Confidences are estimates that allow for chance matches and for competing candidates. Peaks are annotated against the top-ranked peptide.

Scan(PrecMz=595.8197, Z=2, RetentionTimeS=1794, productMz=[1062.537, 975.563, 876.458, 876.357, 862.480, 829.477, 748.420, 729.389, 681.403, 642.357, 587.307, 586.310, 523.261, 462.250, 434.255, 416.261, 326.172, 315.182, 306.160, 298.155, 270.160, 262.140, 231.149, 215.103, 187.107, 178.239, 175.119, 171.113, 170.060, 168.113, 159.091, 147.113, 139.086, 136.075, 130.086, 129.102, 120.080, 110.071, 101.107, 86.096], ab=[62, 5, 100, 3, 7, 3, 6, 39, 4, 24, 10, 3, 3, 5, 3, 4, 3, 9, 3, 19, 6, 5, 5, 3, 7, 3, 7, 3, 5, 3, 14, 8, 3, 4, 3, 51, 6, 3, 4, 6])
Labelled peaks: [(86.096, "Imm-L/I"), (101.107, "a1"), (120.080, "Imm-F"), (159.091, "Imm-W"), (175.119, "y1"), (298.155, "b2-NH3"), (315.182, "b2"), (416.261, "y3"), (434.255, "a3"), (462.250, "b3"), (523.261, "y8-NH3++"), (587.307, "p-NH3++"), (642.357, "y5"), (729.389, "y6"), (876.458, "y7"), (1062.537, "y8")]
Sequence: KWFSPEQIR [very high, 99%]
Error: +0.4 ppm; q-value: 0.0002; Order not fixed by the main ion series: P5-E6, Q7-I8

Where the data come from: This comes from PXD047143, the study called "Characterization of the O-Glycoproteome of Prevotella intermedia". This one is from Prevotella intermedia ATCC 25611 = DSM 20706. Conditions of this sample: strain: ATCC 25611. The enzyme used for digestion was trypsin. Which instrument and fragmentation? Orbitrap Fusion Lumos and HCD.